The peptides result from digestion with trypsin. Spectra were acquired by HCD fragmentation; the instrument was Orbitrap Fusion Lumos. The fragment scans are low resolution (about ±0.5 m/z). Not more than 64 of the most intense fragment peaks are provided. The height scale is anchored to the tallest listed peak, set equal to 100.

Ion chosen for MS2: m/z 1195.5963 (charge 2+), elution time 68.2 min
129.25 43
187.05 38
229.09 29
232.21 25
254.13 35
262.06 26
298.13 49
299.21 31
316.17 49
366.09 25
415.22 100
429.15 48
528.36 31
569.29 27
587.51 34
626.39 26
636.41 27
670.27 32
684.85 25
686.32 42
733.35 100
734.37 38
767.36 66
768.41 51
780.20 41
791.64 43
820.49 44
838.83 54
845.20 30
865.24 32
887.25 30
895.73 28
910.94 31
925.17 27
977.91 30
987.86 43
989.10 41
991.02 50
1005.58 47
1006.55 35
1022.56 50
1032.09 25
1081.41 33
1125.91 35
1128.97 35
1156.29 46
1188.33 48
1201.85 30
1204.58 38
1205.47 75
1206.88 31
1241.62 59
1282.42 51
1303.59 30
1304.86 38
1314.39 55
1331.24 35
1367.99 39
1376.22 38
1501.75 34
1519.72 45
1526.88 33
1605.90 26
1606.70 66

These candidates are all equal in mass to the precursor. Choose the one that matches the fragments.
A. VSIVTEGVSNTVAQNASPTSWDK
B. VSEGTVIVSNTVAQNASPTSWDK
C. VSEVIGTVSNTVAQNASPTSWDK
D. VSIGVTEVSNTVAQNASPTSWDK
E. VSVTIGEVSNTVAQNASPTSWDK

Option C: VSEVIGTVSNTVAQNASPTSWDK. Counting the matched b and y ions gives 10 for A, 11 for B, 13 for C, 10 for D and 10 for E.

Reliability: near certain, 99%
Assigned peaks:
262.06 → y2
636.41 → y5
733.35 → y6
820.49 → y7
1005.58 → y9
1204.58 → y11
1303.59 → y12
1605.90 → y15
187.05 → b2
316.17 → b3
415.22 → b4
528.36 → b5
686.32 → b7
298.13 → b3-H2O
767.36 → b8-H2O
734.37 → y6 isotope
1006.55 → y9 isotope